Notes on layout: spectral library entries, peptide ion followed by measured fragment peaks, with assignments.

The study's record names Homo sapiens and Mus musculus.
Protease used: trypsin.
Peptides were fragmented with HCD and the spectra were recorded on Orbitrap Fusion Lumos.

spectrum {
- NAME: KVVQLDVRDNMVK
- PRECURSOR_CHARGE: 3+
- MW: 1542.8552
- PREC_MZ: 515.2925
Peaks
{147.113, 32%} y1;
{178.272, 7%};
{178.282, 11%};
{183.149, 15%};
{228.134, 10%} int(VQ);
{246.181, 7%} y2;
{251.122, 34%};
{279.117, 18%};
{431.234, 100%} y7++;
{439.477, 7%};
{449.743, 7%};
{450.283, 11%};
{459.292, 10%};
{491.264, 7%} y4;
{509.618, 17%} parent-NH3+++;
{534.793, 11%};
{573.361, 8%};
{574.364, 8%};
{575.814, 8%} b10-NH3++;
{584.328, 13%} b10++;
{609.319, 16%} y10++;
{611.848, 7%};
{616.286, 12%};
{645.401, 10%};
{649.848, 16%} b11++;
{652.341, 23%};
{658.854, 75%} y11++;
{666.381, 9%} b6-NH3;
{674.291, 7%};
{683.409, 32%} b6;
{699.384, 10%} b12++;
{708.388, 46%} y12++;
{715.355, 10%};
{751.409, 42%};
{861.458, 8%} y7;
{898.477, 16%};
{976.485, 7%} y8;
{1071.523, 10%};
{1089.568, 12%} y9;
{1170.591, 11%}
}
Assignment confidence: 0.99

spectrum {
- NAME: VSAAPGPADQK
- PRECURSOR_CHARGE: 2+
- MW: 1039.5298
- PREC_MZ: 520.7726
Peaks
{147.113, 9%} y1;
{149.045, 32%};
{150.044, 7%};
{166.924, 7%};
{167.055, 7%};
{176.298, 5%};
{178.053, 6%};
{178.280, 59%};
{181.275, 6%};
{183.132, 6%};
{187.108, 9%} b2;
{191.118, 9%};
{215.139, 9%};
{223.064, 10%};
{240.134, 40%} b3-H2O;
{243.133, 20%};
{258.145, 17%} b3;
{278.153, 30%};
{281.051, 39%};
{283.048, 25%};
{299.062, 52%};
{301.060, 32%};
{329.182, 13%} b4;
{344.976, 9%};
{346.972, 10%};
{361.024, 9%};
{365.039, 7%};
{415.037, 10%};
{416.037, 12%};
{417.035, 33%};
{476.560, 8%};
{502.269, 50%};
{558.289, 10%} y5;
{587.312, 7%};
{651.542, 8%};
{712.362, 100%} y7;
{725.830, 7%};
{783.399, 11%} y8;
{854.432, 10%} y9;
{941.469, 10%} y10
}
Assignment confidence: 0.99

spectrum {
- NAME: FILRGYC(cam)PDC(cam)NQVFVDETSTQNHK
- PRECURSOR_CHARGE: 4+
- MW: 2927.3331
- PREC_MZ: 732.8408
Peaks
{213.087, 12%} int(PD);
{219.149, 15%};
{233.165, 53%} a2;
{244.166, 20%};
{261.160, 15%} b2;
{373.118, 10%} int(C(cam)PD);
{441.737, 16%};
{615.220, 11%} int(PDC(cam)NQ);
{622.314, 21%};
{627.321, 11%} y5;
{650.309, 15%};
{653.308, 27%} y11++;
{684.684, 11%};
{702.842, 20%} y12++;
{712.143, 12%};
{714.287, 9%} int(PDC(cam)NQV);
{714.354, 22%} y6;
{750.431, 35%} b6;
{758.363, 12%} y13-NH3++;
{762.841, 9%} b12++;
{765.911, 50%};
{766.161, 100%};
{766.412, 81%};
{783.670, 16%};
{783.921, 41%};
{784.171, 36%};
{815.401, 22%} y7;
{819.451, 19%};
{862.386, 12%};
{882.466, 14%} a7;
{890.403, 9%};
{910.461, 66%} b7;
{944.442, 16%} y8;
{1001.438, 10%} y17-NH3++;
{1009.948, 24%} y17++;
{1059.470, 62%} y9;
{1122.540, 23%} b9;
{1158.539, 30%} y10;
{1305.606, 47%} y11;
{1404.674, 11%} y12
}
Assignment confidence: 0.99

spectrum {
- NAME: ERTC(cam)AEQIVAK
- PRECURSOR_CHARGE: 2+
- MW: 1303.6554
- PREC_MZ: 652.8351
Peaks
{147.112, 12%} y1;
{155.070, 13%};
{160.042, 27%};
{178.053, 23%};
{178.280, 36%};
{192.014, 10%};
{210.025, 36%};
{212.040, 6%};
{218.150, 18%} y2;
{246.079, 46%};
{262.056, 11%};
{276.155, 6%};
{280.067, 25%};
{317.218, 7%} y3;
{348.093, 18%};
{377.181, 6%};
{438.188, 6%} b7++;
{439.103, 100%};
{439.218, 6%};
{441.090, 8%};
{457.113, 8%};
{494.731, 5%} b8++;
{529.281, 11%};
{577.807, 25%};
{588.278, 5%};
{588.783, 5%};
{609.324, 17%};
{617.293, 16%};
{620.337, 12%};
{620.836, 14%};
{635.162, 7%};
{635.304, 27%};
{643.822, 10%};
{747.310, 5%} b6;
{875.367, 18%} b7;
{960.460, 5%} a8;
{988.453, 22%} b8;
{1059.524, 7%} a9;
{1087.522, 18%} b9;
{1158.558, 12%} b10
}
Assignment confidence: 0.98

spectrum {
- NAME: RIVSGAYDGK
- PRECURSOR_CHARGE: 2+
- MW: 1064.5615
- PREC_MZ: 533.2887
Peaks
{141.103, 4%};
{147.113, 17%} y1;
{149.045, 7%};
{176.020, 4%};
{178.053, 4%};
{178.272, 6%};
{178.282, 12%};
{186.124, 12%} y2-H2O;
{194.031, 4%};
{204.135, 66%} y2;
{221.085, 27%};
{225.043, 12%};
{239.095, 13%};
{262.057, 6%};
{279.083, 4%};
{281.052, 6%};
{295.104, 7%};
{299.062, 7%};
{319.162, 15%} y3;
{369.122, 5%};
{369.262, 7%} b3;
{448.751, 5%};
{469.799, 7%};
{482.225, 5%} y4;
{513.315, 5%} b5;
{524.283, 16%} parent-H2O++;
{524.777, 8%} parent-NH3++;
{556.359, 3%} a6;
{584.352, 21%} b6;
{697.316, 4%} y7;
{719.421, 14%} a7;
{747.416, 23%} b7;
{790.458, 7%};
{796.385, 6%} y8;
{845.416, 6%} b8-NH3;
{862.442, 100%} b8;
{896.497, 6%};
{919.462, 27%} b9;
{936.493, 5%};
{937.472, 10%}
}
Assignment confidence: 0.99

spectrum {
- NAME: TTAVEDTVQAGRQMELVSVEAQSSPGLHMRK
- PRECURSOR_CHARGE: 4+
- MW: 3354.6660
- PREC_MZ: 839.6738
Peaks
{143.118, 17%};
{157.097, 20%};
{175.108, 50%} a2;
{178.276, 11%};
{185.092, 61%} b2-H2O;
{203.103, 46%} b2;
{256.130, 100%} b3-H2O;
{274.140, 33%} b3;
{345.214, 16%} a4;
{373.209, 15%} b4;
{419.740, 17%} y7++;
{571.313, 20%} y4;
{606.320, 20%} y11++;
{670.839, 14%} y12++;
{679.825, 11%};
{708.336, 11%};
{763.888, 28%} y14++;
{804.414, 11%} y22+++;
{813.420, 13%} y15++;
{824.417, 15%};
{824.668, 14%};
{847.102, 16%} y23+++;
{869.968, 11%} y16++;
{880.125, 13%} y24+++;
{913.807, 20%} y25+++;
{925.505, 34%} y8;
{952.150, 43%} y26+++;
{989.160, 11%};
{989.494, 28%};
{995.164, 91%} y27+++;
{1012.537, 54%} y9;
{1022.516, 10%};
{1028.187, 53%} y28+++;
{1051.866, 78%} y29+++;
{1140.596, 37%} y10;
{1211.632, 40%} y11;
{1340.674, 39%} y12;
{1439.740, 12%} y13;
{1457.706, 12%};
{1526.773, 26%} y14
}
Assignment confidence: 0.99